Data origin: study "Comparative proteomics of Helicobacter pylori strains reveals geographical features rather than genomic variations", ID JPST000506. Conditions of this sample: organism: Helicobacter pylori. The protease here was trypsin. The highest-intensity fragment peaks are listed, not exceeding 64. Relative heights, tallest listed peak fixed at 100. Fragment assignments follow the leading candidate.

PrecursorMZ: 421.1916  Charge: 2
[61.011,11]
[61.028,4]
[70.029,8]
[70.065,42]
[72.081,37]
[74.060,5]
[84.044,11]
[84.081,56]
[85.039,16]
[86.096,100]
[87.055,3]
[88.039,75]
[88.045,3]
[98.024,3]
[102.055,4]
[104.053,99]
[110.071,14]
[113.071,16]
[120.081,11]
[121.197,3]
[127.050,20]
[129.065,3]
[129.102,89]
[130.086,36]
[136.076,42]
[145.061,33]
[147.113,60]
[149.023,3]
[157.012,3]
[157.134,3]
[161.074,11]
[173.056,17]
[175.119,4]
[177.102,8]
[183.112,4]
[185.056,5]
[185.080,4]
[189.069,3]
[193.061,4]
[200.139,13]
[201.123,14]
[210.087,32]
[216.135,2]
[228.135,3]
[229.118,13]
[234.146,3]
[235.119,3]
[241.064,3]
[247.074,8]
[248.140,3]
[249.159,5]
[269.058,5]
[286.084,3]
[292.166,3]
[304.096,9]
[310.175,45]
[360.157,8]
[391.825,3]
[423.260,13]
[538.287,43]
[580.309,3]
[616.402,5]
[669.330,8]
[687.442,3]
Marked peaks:
- y1, 147.113
- y2, 310.175
- y3, 423.260
- y4, 538.287
- y5, 669.330
- b2, 173.056
- b3, 304.096
- y1-H2O, 129.102
- y1-NH3, 130.086
- y2-H2O, 292.166
- b3-H2O, 286.084
- a1, 88.039
- a2, 145.061
- int(GM-CO), 161.074
- int(GM), 189.069
- int(DL-CO), 201.123
- int(DL), 229.118
- int(MD), 247.074
- int(MDL), 360.157
- Imm-K-NH3, 84.081
- Imm-L/I, 86.096
- Imm-M, 104.053
- Imm-Y, 136.076
Sequence: DGMDLYK
Assignment confidence: 0.99
From protein: Exodeoxyribonuclease 7 small subunit (xseB, O26016)
Location: 50-56
Neutral mass: 840.369 Da